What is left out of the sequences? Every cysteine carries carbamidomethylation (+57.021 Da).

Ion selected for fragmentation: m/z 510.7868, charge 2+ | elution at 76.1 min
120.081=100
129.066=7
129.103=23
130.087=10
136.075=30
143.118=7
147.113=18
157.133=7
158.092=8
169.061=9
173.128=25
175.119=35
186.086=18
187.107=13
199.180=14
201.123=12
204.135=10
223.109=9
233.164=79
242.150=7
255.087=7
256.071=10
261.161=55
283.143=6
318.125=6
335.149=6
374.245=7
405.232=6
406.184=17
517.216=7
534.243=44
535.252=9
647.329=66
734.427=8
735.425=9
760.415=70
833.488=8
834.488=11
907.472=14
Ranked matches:
#1 IFIIQACR, 0.50
#2 LFIIQACR, 0.50
Interpreted peaks for the first candidate: 175.119 -> y1 | 335.149 -> y2 | 406.184 -> y3 | 534.243 -> y4 | 647.329 -> y5 | 760.415 -> y6 | 907.472 -> y7 | 261.161 -> b2 | 374.245 -> b3 | 158.092 -> y1-NH3 | 318.125 -> y2-NH3 | 517.216 -> y4-NH3 | 233.164 -> a2 | 242.150 -> internal IQ | 120.081 -> imm F

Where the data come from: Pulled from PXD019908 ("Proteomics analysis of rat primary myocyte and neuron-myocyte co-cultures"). Material from Rattus norvegicus was analysed. Recorded for this sample: material: neonatal cardiomyocyte and sympathetic neuron co-culture cells; treatment: co-culture with sympathetic stellate neurons. Proteolysis: trypsin. Source instrument: Q Exactive.